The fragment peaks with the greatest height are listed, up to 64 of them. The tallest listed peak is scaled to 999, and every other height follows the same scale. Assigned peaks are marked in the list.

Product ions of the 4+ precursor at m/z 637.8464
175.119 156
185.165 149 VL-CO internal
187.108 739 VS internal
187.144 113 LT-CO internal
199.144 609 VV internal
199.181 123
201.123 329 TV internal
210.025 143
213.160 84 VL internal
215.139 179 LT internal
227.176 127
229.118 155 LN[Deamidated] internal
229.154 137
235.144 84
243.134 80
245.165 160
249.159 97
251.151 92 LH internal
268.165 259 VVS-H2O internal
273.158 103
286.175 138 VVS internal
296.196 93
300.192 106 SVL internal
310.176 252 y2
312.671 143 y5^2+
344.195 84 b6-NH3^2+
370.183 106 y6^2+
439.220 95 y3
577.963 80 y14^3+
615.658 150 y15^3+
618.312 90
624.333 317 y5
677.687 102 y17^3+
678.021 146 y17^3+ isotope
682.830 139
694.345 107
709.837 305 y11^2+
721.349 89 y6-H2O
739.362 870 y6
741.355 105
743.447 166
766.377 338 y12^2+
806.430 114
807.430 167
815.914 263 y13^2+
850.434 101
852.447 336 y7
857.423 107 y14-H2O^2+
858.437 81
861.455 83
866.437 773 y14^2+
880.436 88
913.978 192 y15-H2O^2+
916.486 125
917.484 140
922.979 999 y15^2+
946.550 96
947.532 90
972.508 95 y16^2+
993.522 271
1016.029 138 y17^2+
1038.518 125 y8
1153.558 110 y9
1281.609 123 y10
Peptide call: YRVVSVLTVLHQDWLN[Deamidated]GKEYK
Reliability: 0.99
Also possible: none
Modifications: deamidation on N16; Calculated mass: 2547.3486 Da; Precursor error: +3.1 ppm; Matched intensity: 74%; Order not shown by the fragments: Y1-V4, G17-K18, Y20-K21

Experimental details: Species: Homo sapiens. The sample: material: lung tissue; clinical group: adjacent non-malignant lung tissue; method: nanoLC-MS/MS, Q Exactive Plus, data-dependent, label-free. MS/MS fragmentation: HCD.